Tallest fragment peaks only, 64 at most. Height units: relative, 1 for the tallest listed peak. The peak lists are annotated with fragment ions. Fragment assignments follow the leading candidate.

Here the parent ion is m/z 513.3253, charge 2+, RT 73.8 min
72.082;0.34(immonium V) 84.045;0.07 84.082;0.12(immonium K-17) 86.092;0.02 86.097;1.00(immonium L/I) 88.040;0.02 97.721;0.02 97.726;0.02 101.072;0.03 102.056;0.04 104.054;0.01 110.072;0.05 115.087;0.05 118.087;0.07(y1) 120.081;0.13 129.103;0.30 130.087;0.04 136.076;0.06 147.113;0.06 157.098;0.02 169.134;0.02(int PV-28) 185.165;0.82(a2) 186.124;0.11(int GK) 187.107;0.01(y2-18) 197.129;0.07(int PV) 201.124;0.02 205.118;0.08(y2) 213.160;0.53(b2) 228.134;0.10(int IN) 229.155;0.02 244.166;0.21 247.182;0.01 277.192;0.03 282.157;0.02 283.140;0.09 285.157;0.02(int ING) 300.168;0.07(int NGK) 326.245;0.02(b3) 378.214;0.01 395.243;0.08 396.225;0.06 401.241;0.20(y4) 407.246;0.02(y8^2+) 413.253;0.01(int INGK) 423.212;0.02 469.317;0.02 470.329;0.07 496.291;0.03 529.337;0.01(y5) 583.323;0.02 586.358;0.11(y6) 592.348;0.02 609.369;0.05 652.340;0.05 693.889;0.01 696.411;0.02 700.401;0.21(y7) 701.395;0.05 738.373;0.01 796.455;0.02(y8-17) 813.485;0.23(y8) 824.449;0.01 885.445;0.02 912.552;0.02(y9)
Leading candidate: LVINGKPVSV
Assignment confidence: almost certain
PTMs: none | Calculated mass: 1024.6281 Da | Precursor mass error: +7.8 ppm | Share of listed intensity explained: 69% | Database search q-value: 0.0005 | Protein: Glyceraldehyde-3-phosphate dehydrogenase (NEMVEDRAFT_v1g243086, A7S5Y2) | Protein positions: 65-74 | Taxon: Nematostella vectensis | Cleavage: one end was not made by the enzyme | Residues whose order the peaks leave open: P7-V8

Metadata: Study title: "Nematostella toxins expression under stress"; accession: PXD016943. Organism(s): Nematostella vectensis. Experimental condition: material: whole polyps (3 females pooled); strain: North Carolina population; treatment: control (20 °C, normal conditions). Proteolysis was carried out with trypsin. Mass spectrometer: Q Exactive. Fragmentation method: HCD.